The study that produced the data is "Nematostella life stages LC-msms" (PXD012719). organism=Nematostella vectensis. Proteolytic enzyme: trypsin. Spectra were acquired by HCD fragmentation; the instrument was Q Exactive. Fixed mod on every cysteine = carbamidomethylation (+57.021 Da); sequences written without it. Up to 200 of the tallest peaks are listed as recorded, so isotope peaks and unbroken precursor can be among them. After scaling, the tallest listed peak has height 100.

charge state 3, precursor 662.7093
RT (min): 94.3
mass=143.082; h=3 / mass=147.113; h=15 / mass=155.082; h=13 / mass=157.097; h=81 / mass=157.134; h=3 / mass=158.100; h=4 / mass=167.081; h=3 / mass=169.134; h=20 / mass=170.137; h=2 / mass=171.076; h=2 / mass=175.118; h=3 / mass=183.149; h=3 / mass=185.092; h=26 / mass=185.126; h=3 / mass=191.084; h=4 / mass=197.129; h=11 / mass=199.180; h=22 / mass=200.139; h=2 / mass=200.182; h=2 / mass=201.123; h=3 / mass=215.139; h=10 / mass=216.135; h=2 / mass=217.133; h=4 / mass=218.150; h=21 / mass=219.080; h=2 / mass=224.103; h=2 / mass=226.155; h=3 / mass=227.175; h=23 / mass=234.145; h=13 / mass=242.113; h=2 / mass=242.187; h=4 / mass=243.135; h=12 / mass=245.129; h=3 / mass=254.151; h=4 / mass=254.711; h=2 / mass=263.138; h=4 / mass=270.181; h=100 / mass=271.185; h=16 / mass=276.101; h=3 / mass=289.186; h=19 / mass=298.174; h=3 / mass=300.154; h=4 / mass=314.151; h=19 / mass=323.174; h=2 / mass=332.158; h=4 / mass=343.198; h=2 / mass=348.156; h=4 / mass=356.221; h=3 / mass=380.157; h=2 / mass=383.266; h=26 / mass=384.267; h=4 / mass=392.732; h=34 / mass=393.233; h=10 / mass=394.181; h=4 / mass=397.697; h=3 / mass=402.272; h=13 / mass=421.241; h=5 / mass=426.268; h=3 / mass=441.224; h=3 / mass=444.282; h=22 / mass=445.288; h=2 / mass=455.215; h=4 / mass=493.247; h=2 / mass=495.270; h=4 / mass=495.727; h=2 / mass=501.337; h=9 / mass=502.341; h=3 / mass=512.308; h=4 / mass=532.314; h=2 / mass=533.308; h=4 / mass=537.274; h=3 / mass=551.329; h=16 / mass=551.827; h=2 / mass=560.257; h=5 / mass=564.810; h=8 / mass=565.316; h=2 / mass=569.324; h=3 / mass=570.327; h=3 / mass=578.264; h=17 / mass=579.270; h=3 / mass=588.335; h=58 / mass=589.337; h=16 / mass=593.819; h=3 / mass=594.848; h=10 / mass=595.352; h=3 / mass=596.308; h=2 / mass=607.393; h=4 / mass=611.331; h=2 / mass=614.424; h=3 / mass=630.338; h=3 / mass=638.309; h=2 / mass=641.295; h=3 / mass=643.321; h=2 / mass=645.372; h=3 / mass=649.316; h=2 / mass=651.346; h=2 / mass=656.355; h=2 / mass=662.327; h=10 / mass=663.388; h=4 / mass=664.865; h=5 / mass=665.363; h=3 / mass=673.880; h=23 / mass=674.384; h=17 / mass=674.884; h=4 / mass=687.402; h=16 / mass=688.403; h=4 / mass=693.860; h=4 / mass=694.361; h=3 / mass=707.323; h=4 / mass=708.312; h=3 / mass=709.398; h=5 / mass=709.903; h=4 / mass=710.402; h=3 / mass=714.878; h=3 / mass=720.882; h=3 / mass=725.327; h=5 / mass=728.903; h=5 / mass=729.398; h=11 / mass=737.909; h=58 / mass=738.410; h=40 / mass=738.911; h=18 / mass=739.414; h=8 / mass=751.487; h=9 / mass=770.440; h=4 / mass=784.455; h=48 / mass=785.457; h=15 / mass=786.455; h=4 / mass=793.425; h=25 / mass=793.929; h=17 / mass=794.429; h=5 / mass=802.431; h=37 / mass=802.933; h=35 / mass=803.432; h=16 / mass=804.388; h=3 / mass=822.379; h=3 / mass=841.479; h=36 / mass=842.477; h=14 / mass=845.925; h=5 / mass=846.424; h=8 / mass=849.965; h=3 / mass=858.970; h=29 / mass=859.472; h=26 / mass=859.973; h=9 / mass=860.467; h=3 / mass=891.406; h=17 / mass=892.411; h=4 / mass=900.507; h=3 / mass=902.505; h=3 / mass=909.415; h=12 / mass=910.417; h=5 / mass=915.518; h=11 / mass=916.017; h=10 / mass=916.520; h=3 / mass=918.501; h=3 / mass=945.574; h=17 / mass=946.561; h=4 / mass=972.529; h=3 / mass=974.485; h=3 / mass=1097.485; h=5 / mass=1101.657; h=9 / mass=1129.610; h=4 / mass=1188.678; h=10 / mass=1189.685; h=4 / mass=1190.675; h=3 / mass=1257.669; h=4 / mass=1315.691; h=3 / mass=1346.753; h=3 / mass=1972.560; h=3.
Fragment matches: 147.113 y1 | 218.150 y2 | 289.186 y3 | 402.272 y4 | 501.337 y5 | 614.424 y6 | 751.487 y7 | 1101.657 y11 | 551.329 y11++ | 1188.678 y12 | 594.848 y12++ | 645.372 y13++ | 1346.753 y14 | 673.880 y14++ | 709.398 y15++ | 737.909 y16++ | 802.431 y17++ | 858.970 y18++ | 915.518 y19++ | 157.097 b1 | 270.181 b2 | 383.266 b3 | 512.308 b4 | 569.324 b5 | 200.139 y2-H2O | 201.123 y2-NH3 | 728.903 y16-H2O++ | 729.398 y16-NH3++ | 793.425 y17-H2O++ | 849.965 y18-H2O++ | 242.187 a2 | 143.082 int AA | 199.180 int LL-CO | 215.139 int LE-CO | 227.175 int LL | 243.135 int LE | 300.154 int LEG | 356.221 int LLE | 158.100 b1 isotope | 200.182 int LL-CO isotope | 271.185 b2 isotope | 384.267 b3 isotope | 502.341 y5 isotope | 551.827 y11++ isotope | 595.352 y12++ isotope | 674.384 y14++ isotope | 674.884 y14++ 2nd isotope | 709.903 y15++ isotope | 710.402 y15++ 2nd isotope | 738.410 y16++ isotope | 738.911 y16++ 2nd isotope | 739.414 y16++ 3rd isotope | 793.929 y17-H2O++ isotope | 794.429 y17-H2O++ 2nd isotope | 802.933 y17++ isotope | 803.432 y17++ 2nd isotope | 859.472 y18++ isotope | 859.973 y18++ 2nd isotope | 916.017 y19++ isotope | 916.520 y19++ 2nd isotope | 1189.685 y12 isotope
Top hit: (+43.01)-ILLEGAGTSGVGHHIVLAAK 90%
PTMs: carbamylation on the N-terminus; Chemical formula: C88H148N26O26; Explained intensity: 55%; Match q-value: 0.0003; Protein: UspA domain-containing protein (NEMVEDRAFT_v1g242153, A7S1A8); Residues: 91-110; Stretches of unproven order: G10-H13